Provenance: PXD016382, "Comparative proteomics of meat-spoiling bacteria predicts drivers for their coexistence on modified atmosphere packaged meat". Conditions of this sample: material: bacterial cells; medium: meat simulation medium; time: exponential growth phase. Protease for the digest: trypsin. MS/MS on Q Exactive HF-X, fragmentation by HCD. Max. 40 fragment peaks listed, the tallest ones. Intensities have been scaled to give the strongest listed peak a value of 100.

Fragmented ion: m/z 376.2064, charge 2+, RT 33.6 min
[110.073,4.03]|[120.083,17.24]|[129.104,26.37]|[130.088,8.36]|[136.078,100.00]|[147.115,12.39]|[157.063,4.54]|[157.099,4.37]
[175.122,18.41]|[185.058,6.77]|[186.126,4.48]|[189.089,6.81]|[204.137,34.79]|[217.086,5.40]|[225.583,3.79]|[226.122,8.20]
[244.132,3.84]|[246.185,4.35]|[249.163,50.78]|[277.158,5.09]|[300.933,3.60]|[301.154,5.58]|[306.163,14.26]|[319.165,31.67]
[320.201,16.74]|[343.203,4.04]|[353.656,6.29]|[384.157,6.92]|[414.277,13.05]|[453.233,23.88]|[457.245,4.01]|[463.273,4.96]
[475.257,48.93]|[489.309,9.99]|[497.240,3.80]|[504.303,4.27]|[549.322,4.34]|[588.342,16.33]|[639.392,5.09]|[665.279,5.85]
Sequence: YLGVN[Deamidated]GK
Certainty: 99%
Modified residues: deamidation on N5 | Molecular formula: C34H54N8O11 | Theoretical neutral mass: 750.3912 Da | Explained intensity: 62% | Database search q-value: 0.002 | Neutral mass: 750.398 Da | Residues whose order the peaks leave open: G3-V4
Interpreted peaks:
[110.073,4.03] unassigned|[120.083,17.24] unassigned|[129.104,26.37] y1-H2O|[130.088,8.36] y1-NH3|[136.078,100.00] immonium Y|[147.115,12.39] y1|[157.063,4.54] unassigned|[157.099,4.37] int. GV
[175.122,18.41] unassigned|[185.058,6.77] unassigned|[186.126,4.48] y2-H2O|[189.089,6.81] unassigned|[204.137,34.79] y2|[217.086,5.40] unassigned|[225.583,3.79] unassigned|[226.122,8.20] unassigned
[244.132,3.84] unassigned|[246.185,4.35] unassigned|[249.163,50.78] a2|[277.158,5.09] b2|[300.933,3.60] unassigned|[301.154,5.58] y3-H2O|[306.163,14.26] unassigned|[319.165,31.67] y3
[320.201,16.74] unassigned|[343.203,4.04] unassigned|[353.656,6.29] unassigned|[384.157,6.92] unassigned|[414.277,13.05] unassigned|[453.233,23.88] unassigned|[457.245,4.01] unassigned|[463.273,4.96] unassigned
[475.257,48.93] y5|[489.309,9.99] unassigned|[497.240,3.80] unassigned|[504.303,4.27] unassigned|[549.322,4.34] unassigned|[588.342,16.33] y6|[639.392,5.09] unassigned|[665.279,5.85] unassigned